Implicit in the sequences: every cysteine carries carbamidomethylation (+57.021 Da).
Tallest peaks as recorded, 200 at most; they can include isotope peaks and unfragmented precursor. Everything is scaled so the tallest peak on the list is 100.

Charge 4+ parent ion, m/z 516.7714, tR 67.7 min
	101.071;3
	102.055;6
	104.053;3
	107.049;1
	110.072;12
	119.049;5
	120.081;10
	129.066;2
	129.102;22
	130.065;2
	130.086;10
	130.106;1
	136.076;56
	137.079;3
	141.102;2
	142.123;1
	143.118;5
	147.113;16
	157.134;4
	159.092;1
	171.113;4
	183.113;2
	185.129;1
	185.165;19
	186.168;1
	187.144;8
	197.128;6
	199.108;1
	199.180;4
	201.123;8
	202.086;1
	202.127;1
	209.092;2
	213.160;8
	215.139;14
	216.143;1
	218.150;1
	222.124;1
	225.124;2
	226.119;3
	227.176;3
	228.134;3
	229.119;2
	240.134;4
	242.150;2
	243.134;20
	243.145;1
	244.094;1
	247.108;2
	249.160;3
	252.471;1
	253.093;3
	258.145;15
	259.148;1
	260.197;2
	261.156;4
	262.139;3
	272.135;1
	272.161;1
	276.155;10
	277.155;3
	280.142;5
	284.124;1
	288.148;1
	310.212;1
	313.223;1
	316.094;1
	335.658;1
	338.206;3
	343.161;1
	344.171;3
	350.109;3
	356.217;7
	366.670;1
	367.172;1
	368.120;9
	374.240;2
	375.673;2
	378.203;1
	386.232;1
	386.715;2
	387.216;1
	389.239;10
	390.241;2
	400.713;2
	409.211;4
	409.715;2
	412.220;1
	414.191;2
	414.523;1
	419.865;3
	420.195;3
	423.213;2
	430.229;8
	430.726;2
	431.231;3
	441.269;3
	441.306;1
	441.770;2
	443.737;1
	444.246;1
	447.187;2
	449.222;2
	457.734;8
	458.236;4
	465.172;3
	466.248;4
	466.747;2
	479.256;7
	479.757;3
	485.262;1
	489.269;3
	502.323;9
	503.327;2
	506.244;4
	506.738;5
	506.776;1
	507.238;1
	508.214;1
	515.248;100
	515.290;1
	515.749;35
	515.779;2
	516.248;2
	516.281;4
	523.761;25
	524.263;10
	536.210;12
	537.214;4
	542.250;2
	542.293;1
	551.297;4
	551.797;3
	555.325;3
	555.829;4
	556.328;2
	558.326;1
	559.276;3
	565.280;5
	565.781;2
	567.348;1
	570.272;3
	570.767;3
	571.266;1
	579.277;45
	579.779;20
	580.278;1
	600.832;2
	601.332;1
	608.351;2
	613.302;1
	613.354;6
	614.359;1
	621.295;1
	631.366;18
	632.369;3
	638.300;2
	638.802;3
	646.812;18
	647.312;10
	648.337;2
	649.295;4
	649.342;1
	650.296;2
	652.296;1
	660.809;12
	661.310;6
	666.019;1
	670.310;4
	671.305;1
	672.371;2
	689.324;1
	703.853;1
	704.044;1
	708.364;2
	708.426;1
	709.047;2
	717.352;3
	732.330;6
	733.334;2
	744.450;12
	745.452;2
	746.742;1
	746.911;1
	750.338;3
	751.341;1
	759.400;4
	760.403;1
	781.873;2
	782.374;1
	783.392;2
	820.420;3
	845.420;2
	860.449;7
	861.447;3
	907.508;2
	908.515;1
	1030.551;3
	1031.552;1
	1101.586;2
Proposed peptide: MRRDQLNDQYLELLEK (0.99)
Formula: C88H146N26O29S; Monoisotopic mass: 2063.0470 Da; Error: +4.6 ppm; Intensity explained: 44%; Backbone bonds with an ion: 13 of 15; From protein: Coiled-coil domain-containing protein 93 (Ccdc93, Q7TQK5); Taxon: Mus musculus; Neutral mass: 2063.056 Da; Order taken from the database: M1-R2, D8-Q9
Annotated peaks:
m/z 101.071: imm. Q
m/z 102.055: imm. E
m/z 104.053: imm. M
m/z 129.102: y(1)-H2O
m/z 130.086: y(1)-NH3
m/z 130.106: y(1)-H2O isotope
m/z 136.076: imm. Y
m/z 137.079: imm. Y isotope
m/z 147.113: y(1)
m/z 199.180: int(LL-CO)
m/z 215.139: int(LE-CO)
m/z 216.143: int(LE-CO) isotope
m/z 225.124: int(LE-H2O)
m/z 227.176: int(LL)
m/z 228.134: int(LN)
m/z 242.150: int(QL)
m/z 243.134: int(LE)
m/z 244.094: int(DQ)
m/z 249.160: int(YL-CO)
m/z 258.145: y(2)-H2O
m/z 259.148: y(2)-H2O isotope
m/z 272.135: int(RD)
m/z 276.155: y(2)
m/z 277.155: int(YL)
m/z 280.142: b(4)^2
m/z 288.148: b(2)
m/z 335.658: b(5)-NH3^2
m/z 338.206: int(LEL-H2O)
m/z 343.161: int(LND)
m/z 344.171: b(5)^2
m/z 356.217: int(LEL)
m/z 389.239: y(3)
m/z 390.241: y(3) isotope
m/z 400.713: b(6)^2
m/z 444.246: b(3)
m/z 449.222: b(7)-NH3^2
m/z 457.734: b(7)^2
m/z 458.236: b(7)^2 isotope
m/z 485.262: int(ELLE)
m/z 502.323: y(4)
m/z 503.327: y(4) isotope
m/z 506.244: b(8)-H2O^2
m/z 506.738: b(8)-NH3^2
m/z 507.238: b(8)-NH3^2 isotope
m/z 542.250: b(4)-NH3
m/z 559.276: b(4)
m/z 570.272: b(9)-H2O^2
m/z 570.767: b(9)-NH3^2
m/z 571.266: b(9)-NH3^2 isotope
m/z 579.277: b(9)^2
m/z 579.779: b(9)^2 isotope
m/z 580.278: b(9)^2 2nd isotope
m/z 613.354: y(5)-H2O
m/z 614.359: y(5)-H2O isotope
m/z 631.366: y(5)
m/z 632.369: y(5) isotope
m/z 652.296: b(10)-NH3^2
m/z 660.809: b(10)^2
m/z 661.310: b(10)^2 isotope
m/z 670.310: b(5)-NH3
m/z 717.352: b(11)^2
m/z 744.450: y(6)
m/z 745.452: y(6) isotope
m/z 781.873: b(12)^2
m/z 782.374: b(12)^2 isotope
m/z 783.392: b(6)-NH3
m/z 907.508: y(7)
m/z 908.515: y(7) isotope

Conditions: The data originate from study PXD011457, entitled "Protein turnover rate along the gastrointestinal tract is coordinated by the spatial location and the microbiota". Derived from Mus musculus. Sample details: fraction: SAX fraction pH 3. Enzyme: trypsin. The data were collected using HCD fragmentation.